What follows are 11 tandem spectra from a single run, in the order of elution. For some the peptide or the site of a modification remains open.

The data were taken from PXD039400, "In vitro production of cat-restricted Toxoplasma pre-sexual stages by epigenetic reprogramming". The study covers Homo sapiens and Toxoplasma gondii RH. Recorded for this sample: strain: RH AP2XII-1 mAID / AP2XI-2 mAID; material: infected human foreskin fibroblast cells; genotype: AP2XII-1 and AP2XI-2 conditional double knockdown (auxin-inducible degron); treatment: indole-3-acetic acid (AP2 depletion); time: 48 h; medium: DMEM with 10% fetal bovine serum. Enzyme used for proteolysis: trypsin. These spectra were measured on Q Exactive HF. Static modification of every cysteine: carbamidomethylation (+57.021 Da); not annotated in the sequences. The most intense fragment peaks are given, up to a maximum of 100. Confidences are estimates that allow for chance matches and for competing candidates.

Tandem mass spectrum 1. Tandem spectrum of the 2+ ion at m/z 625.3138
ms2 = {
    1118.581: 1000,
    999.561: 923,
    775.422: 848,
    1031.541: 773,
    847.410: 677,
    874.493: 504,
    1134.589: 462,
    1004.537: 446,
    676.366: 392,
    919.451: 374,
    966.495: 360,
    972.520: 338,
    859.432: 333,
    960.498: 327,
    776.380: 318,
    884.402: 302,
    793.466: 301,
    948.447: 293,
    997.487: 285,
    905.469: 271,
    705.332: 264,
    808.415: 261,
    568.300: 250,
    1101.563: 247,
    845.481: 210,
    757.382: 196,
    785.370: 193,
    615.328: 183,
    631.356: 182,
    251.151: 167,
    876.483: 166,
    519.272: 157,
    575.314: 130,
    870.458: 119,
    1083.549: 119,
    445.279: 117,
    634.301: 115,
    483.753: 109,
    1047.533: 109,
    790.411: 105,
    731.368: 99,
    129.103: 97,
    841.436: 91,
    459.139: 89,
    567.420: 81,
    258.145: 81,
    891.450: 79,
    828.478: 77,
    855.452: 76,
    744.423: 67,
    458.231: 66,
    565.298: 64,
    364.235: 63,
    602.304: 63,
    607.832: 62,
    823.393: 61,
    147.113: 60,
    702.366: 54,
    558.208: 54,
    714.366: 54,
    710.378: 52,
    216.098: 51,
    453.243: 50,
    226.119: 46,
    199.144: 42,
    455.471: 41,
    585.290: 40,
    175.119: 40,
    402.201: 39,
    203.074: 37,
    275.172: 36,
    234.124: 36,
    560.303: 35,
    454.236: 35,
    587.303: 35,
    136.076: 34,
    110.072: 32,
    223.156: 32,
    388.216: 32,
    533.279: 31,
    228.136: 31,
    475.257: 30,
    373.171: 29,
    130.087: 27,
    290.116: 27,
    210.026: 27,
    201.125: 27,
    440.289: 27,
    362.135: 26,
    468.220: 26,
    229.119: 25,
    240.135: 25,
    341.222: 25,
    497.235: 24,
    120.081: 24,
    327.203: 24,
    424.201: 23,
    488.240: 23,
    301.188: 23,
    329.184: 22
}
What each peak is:
175.119: y1+ +R
519.272: y4+ +ACI
634.301: y5+ +D
705.332: y6+ +A
776.380: y7+ +A
847.410: y8+ +A
424.201: y8++
960.498: y9+ +L
1047.533: y10+ +S
1118.581: y11+ +A
290.116: b3+ +MAS
Proposed sequence: MASLAAADACIR
Match confidence: fairly confident
Not ruled out: none close
Elemental formula: C50H88N16O17S2 | Measured neutral mass: 1248.613 Da

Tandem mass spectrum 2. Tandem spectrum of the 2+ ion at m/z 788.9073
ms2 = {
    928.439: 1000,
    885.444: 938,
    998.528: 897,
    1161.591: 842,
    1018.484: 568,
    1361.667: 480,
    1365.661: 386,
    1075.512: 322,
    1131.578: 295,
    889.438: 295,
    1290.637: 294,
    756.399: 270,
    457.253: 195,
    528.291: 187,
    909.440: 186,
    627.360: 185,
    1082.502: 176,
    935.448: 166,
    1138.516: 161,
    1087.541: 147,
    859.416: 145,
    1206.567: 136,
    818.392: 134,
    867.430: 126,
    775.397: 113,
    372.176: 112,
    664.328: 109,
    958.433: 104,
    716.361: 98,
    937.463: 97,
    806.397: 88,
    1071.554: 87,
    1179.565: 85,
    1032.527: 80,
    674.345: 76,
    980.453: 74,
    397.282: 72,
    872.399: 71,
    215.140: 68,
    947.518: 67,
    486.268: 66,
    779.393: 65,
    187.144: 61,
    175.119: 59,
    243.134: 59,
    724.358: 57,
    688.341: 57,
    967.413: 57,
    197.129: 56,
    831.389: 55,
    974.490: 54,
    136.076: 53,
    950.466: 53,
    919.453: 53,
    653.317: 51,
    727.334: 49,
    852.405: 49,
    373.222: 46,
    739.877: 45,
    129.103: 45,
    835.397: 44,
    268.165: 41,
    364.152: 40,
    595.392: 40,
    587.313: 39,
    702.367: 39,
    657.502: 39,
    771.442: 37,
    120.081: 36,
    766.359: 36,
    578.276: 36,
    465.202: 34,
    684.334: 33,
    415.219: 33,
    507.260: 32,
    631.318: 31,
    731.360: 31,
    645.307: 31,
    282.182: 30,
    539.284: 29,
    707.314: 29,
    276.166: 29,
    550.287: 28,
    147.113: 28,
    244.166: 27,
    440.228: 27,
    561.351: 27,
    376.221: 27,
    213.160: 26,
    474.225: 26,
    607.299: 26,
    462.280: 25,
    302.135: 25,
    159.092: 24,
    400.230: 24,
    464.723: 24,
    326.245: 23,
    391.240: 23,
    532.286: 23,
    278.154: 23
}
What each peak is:
175.119: y1+ +R
400.230: y3+ +PQ
457.253: y4+ +G
528.291: y5+ +A
627.360: y6+ +V
756.399: y7+ +E
885.444: y8+ +E
998.528: y9+ +I
1161.591: y10+ +Y
1290.637: y11+ +E
1361.667: y12+ +A
215.140: b2+ +LT
415.219: b4+ +AE
440.228: y4-NH3+
867.430: y8-H2O+
197.129: b2-H2O+
268.165: b3-H2O+
187.144: a2+
779.393: prec-H2O++
243.134: internal IE
302.135: internal TAE
364.152: internal AEY
372.176: internal IEE
465.202: internal TAEY
136.076: Imm-Y
Proposed sequence: LTAEYIEEVAGPQR picked at isotope +1
Match confidence: confident
Not ruled out: none close
Elemental formula: C69H110N18O24 | Measured neutral mass: 1575.800 Da (M+1 peak)

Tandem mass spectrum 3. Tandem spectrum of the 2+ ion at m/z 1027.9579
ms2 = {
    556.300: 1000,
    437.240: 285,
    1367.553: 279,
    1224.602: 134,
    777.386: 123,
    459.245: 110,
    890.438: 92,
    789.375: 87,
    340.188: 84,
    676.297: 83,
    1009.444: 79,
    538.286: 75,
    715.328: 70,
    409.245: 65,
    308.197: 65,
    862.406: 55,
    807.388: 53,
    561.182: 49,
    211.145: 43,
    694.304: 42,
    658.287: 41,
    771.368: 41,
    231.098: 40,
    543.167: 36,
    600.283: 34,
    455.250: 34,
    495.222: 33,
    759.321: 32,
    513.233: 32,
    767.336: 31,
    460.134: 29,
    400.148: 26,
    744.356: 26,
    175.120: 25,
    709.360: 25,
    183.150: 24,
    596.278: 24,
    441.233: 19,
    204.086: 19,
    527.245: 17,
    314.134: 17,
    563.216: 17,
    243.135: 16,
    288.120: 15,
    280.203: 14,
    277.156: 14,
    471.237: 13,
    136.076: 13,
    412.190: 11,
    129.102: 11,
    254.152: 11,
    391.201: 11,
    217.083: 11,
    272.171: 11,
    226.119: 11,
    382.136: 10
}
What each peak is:
459.245: y4+
556.300: y5+ +P
277.156: b2+ +LY
694.304: b7+
807.388: b8+ +L
1367.553: b14+
231.098: y2-H2O+
441.233: y4-H2O+
538.286: y5-H2O+
676.297: b7-H2O+
789.375: b8-H2O+
890.438: b9-H2O+
183.150: internal PL-CO
211.145: internal PL
243.135: internal LE
308.197: internal PPL
340.188: internal PLE
437.240: internal PPLE
136.076: Imm-Y
Proposed sequence: LYSGDGTLTGGDDDMPPLET picked at isotope +1
Match confidence: fairly confident
Not ruled out: none close
Elemental formula: C86H132N20O36S | Measured neutral mass: 2053.901 Da (M+1 peak)

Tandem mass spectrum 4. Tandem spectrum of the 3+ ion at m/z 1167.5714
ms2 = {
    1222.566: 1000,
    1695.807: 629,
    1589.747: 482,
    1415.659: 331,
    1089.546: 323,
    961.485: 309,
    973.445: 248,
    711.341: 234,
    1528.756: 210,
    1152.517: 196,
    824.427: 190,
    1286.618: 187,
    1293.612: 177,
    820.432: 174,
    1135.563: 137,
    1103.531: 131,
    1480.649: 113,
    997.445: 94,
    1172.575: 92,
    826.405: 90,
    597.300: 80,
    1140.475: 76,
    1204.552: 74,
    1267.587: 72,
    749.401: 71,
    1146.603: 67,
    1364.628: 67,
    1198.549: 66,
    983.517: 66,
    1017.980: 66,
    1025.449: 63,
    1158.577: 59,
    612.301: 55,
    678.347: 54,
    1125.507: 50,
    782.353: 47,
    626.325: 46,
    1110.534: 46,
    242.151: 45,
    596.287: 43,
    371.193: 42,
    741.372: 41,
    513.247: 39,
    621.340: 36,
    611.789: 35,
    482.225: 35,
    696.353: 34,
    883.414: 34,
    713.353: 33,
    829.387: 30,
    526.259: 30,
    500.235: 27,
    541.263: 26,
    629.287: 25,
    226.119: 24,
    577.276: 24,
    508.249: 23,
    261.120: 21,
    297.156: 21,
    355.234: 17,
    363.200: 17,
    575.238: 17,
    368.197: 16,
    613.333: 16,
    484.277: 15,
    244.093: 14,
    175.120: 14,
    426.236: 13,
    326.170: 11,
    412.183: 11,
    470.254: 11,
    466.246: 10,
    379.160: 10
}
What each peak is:
175.120: y1+ +R
782.353: y8+
997.445: y10+ +TN
1125.507: y12+ +GA
1222.566: y13+ +P
611.789: y13++
1293.612: y14+ +A
1364.628: y15+ +A
1589.747: y17+ +PQ
371.193: b4+
508.249: b5+ +H
621.340: b6+ +L
678.347: b7+ +G
749.401: b8+ +A
820.432: b9+ +A
1146.603: b12+ +PTQ
1103.531: b22++
1204.552: y13-H2O+
226.119: internal APG
242.151: internal LGA
297.156: internal PQA
412.183: internal GQ(deam)PQ
426.236: internal PTQV
Proposed sequence: AAEVHLGAAPTQVSPFFGQ(deam)PQAAPGATNSSSTSSAR picked at isotope +2
Match confidence: tentative
Not ruled out: AAEVHLGAAPTQVSPFFGQPQAAPGATNSSSTSSAR picked at isotope +3, doubtful; AAEVHLGAAPTQ(deam)VSPFFGQPQAAPGATNSSSTSSAR picked at isotope +2, doubtful
Either deamidation, or the instrument picked a heavier isotope.
Measured neutral mass: 3499.692 Da (M+2 peak)

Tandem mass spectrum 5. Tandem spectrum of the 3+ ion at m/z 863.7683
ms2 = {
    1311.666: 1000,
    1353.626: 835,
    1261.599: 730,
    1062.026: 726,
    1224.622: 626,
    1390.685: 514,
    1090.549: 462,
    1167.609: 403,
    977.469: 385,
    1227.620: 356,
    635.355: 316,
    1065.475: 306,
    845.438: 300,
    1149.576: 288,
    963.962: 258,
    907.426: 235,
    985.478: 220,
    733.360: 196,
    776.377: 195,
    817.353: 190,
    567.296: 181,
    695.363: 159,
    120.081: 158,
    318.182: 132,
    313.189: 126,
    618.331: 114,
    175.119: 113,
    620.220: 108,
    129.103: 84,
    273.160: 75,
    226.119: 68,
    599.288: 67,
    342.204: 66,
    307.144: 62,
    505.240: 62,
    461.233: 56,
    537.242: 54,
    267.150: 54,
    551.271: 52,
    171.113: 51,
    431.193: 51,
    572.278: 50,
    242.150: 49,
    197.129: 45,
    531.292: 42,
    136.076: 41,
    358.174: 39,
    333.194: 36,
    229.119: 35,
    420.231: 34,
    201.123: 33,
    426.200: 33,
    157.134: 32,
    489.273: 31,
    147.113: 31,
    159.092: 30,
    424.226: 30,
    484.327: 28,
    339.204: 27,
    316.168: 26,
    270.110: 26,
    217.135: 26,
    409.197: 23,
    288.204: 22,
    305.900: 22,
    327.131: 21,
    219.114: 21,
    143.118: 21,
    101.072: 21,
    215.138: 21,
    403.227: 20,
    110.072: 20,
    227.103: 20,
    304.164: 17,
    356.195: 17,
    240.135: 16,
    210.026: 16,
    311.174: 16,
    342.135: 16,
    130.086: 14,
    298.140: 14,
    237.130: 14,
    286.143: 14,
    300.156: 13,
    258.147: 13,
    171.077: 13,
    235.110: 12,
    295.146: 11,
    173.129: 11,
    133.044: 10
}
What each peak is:
175.119: y1+ +R
403.227: y3+ +ID
531.292: y4+ +Q
977.469: y8+
1090.549: y9+ +L
1227.620: y10+ +H
1390.685: y11+ +Y
907.426: y15++
963.962: y16++ +L
1062.026: y18++ +PV
171.113: b2+ +VA
318.182: b3+ +F
1149.576: b20++
143.118: a2+
313.189: internal AQI
101.072: Imm-Q
110.072: Imm-H
120.081: Imm-F
136.076: Imm-Y
Proposed sequence: VAFFPVLGNHDYHLDPYAQIDR picked at isotope +2
Match confidence: confident
Not ruled out: none close
Elemental formula: C121H171N31O33 | Measured neutral mass: 2588.283 Da (M+2 peak)

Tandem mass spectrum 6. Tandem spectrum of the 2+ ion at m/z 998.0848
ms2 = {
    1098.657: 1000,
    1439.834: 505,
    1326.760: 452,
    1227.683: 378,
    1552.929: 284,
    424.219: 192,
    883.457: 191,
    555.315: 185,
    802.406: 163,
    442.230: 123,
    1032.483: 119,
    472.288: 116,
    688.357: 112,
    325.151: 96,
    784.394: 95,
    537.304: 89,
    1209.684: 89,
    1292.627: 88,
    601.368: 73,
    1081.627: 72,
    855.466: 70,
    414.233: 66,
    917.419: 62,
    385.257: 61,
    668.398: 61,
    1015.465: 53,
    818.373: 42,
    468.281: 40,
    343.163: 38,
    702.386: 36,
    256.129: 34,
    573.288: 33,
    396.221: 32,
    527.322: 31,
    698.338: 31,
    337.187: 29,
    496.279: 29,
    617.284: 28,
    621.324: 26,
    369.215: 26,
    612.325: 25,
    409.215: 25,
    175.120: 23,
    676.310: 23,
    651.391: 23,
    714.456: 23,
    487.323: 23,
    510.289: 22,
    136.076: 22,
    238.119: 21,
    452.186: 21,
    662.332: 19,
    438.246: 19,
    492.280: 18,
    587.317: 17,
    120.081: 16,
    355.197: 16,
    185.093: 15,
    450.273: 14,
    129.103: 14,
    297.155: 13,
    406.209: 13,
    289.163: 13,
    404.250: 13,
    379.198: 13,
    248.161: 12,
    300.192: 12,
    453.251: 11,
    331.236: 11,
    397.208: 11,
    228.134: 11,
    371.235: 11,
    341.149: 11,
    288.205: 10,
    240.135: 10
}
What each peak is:
331.236: y3+ +ALK
487.323: y5+ +GV
601.368: y6+ +N
714.456: y7+ +I
1098.657: y11+
1227.683: y12+ +E
1326.760: y13+ +V
1439.834: y14+ +I
1552.929: y15+ +I
185.093: b2+ +SP
256.129: b3+ +A
343.163: b4+ +S
442.230: b5+ +V
555.315: b6+ +I
668.398: b7+ +I
129.103: y1-H2O+
1081.627: y11-NH3+
1209.684: y12-H2O+
238.119: b3-H2O+
325.151: b4-H2O+
424.219: b5-H2O+
537.304: b6-H2O+
228.134: a3+
414.233: a5+
527.322: a6+
300.192: internal SVI
355.197: internal PASV
468.281: internal PASVI
Proposed sequence: SPASVIIVEPSLSINGVALK picked at isotope +1
Match confidence: confident
Not ruled out: none close
Elemental formula: C90H156N22O28 | Measured neutral mass: 1994.155 Da (M+1 peak)

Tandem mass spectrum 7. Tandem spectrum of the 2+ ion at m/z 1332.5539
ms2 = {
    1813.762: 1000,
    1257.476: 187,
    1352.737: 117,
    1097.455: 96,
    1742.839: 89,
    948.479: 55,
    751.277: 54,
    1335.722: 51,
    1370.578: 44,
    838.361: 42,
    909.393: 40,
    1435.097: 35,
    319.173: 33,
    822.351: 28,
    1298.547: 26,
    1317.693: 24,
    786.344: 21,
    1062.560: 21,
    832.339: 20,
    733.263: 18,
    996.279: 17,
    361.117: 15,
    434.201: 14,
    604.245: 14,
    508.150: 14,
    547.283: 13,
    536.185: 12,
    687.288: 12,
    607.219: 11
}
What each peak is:
319.173: y3+ +SGR
434.201: y4+ +D
547.283: y5+ +L
838.361: y7+ +CM
909.393: y8+ +A
1097.455: y10+ +GM
1257.476: y11+ +C
1370.578: y12+ +I
1813.762: y16+
536.185: b4+
607.219: b5+ +A
751.277: b7+ +SG
733.263: b7-H2O+
786.344: b8-CH4SO+
832.339: b8-H2O+
361.117: internal CEA
508.150: internal M(ox)CEA
Proposed sequence: VM(ox)CEASGVPTNMICGMACMLDSGR picked at isotope +1
Match confidence: confident
Not ruled out: none close
Elemental formula: C103H175N31O37S7 | Measured neutral mass: 2663.093 Da (M+1 peak)

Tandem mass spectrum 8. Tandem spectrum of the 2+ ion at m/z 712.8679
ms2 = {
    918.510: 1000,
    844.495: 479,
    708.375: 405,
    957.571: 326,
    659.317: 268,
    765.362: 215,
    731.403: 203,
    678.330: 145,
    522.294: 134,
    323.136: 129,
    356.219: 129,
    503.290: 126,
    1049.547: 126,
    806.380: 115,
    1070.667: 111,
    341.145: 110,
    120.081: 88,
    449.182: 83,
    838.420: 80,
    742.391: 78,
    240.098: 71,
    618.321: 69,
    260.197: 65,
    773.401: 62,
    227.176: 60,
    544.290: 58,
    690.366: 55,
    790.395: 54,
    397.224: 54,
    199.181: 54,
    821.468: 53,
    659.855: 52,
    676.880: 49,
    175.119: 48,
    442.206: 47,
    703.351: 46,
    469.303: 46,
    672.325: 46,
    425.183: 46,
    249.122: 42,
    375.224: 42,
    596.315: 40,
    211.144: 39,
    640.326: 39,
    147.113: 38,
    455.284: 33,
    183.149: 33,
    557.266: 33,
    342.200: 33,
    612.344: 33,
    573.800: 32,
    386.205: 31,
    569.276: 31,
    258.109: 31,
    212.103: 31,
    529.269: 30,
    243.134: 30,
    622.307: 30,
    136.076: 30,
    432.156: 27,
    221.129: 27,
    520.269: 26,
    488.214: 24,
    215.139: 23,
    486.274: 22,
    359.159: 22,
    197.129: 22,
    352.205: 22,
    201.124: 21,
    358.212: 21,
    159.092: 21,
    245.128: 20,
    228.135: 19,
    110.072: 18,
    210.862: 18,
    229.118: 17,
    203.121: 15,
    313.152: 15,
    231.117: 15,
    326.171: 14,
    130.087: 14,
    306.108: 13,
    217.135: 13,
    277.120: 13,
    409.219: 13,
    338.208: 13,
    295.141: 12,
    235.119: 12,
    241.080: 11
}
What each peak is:
147.113: y1+ +K
260.197: y2+ +L
375.224: y3+ +D
522.294: y4+ +F
708.375: y5+ +W
821.468: y6+ +I
918.510: y7+ +P
258.109: b2+ +EQ
359.159: b3+ +T
130.087: y1-NH3+
690.366: y5-H2O+
240.098: b2-H2O+
241.080: b2-NH3+
341.145: b3-H2O+
488.214: b4-H2O+
703.351: prec-H2O++
358.212: internal FPI
397.224: internal PIW
449.182: internal WFD
544.290: internal FPIW
659.317: internal PIWFD
120.081: Imm-F
159.092: Imm-W
Proposed sequence: EQTFPIWFDLK picked at isotope +1
Match confidence: confident
Not ruled out: none close
Elemental formula: C70H98N14O18 | Measured neutral mass: 1423.721 Da (M+1 peak)

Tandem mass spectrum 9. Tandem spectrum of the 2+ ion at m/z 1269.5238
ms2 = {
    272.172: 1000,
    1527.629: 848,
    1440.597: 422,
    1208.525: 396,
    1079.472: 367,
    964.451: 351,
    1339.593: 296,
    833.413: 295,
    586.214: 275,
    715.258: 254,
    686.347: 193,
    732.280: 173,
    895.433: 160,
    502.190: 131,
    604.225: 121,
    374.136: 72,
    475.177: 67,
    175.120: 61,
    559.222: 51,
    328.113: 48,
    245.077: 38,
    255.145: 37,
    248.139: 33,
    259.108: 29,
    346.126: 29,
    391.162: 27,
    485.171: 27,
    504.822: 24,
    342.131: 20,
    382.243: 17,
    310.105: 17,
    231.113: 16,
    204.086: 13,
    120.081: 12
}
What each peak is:
175.120: y1+ +R
272.172: y2+ +P
686.347: y6+
833.413: y7+ +F
964.451: y8+ +M
1079.472: y9+ +D
1208.525: y10+ +E
1440.597: y12+ +TM
1527.629: y13+ +S
391.162: b3+ +QFD
255.145: y2-NH3+
259.108: b2-NH3+
374.136: b3-NH3+
502.190: b4-H2O+
604.225: b5-NH3+
732.280: b6-H2O+
248.139: a2+
245.077: internal DE
328.113: internal DET-H2O
342.131: internal EDP
346.126: internal DET
120.081: Imm-F
Proposed sequence: QFDETEMQSTMEDMFGLEDPR picked at isotope +2
Match confidence: confident
Not ruled out: none close
Elemental formula: C105H158N26O41S3 | Measured neutral mass: 2537.033 Da (M+2 peak)

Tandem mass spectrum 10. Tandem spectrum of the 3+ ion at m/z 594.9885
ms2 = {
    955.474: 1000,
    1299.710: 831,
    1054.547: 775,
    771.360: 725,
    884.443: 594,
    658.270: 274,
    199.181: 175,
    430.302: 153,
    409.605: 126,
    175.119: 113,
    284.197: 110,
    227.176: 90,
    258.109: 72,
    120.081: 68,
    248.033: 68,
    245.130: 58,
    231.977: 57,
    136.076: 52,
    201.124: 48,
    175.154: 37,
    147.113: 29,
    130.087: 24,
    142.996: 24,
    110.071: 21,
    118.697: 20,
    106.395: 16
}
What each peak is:
175.119: y1+ +R
658.270: y5+
771.360: y6+ +L
884.443: y7+ +I
955.474: y8+ +A
1054.547: y9+ +V
227.176: b2+ +LI
199.181: a2+
245.130: internal ML
258.109: internal EQ
284.197: internal LVA
110.071: Imm-H
Proposed sequence: LIEQMLVAILHACDR picked at isotope +1
Match confidence: confident
Not ruled out: none close
Elemental formula: C77H132N22O22S2 | Measured neutral mass: 1781.944 Da (M+1 peak)

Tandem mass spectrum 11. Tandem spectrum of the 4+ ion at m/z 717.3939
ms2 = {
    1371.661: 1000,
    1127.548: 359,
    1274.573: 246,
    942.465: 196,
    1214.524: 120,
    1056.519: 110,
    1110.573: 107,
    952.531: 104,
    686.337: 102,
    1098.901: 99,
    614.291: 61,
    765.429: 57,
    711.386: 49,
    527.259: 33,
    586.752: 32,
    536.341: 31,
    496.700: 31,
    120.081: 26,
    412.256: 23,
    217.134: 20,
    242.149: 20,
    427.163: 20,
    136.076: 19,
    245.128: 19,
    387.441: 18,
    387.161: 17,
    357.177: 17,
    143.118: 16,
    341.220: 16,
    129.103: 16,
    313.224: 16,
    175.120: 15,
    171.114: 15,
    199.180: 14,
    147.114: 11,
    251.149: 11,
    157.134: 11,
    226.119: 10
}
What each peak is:
147.114: y1+ +K
527.259: y4+ +HQD
614.291: y5+ +S
942.465: y8+ +SQI
1056.519: y9+ +N
1127.548: y10+ +A
1371.661: y12+ +PF
686.337: y12++
171.114: b2+ +GL
129.103: y1-H2O+
143.118: a2+
217.134: internal PF-CO
242.149: internal QI
245.128: internal PF
341.220: internal VALG
120.081: Imm-F
Proposed sequence: GLTGSTVALGLLALAGVPFANSQISHQDK picked at isotope +1
Match confidence: fairly confident
Not ruled out: none close
Elemental formula: C127H209N35O40 | Measured neutral mass: 2865.546 Da (M+1 peak)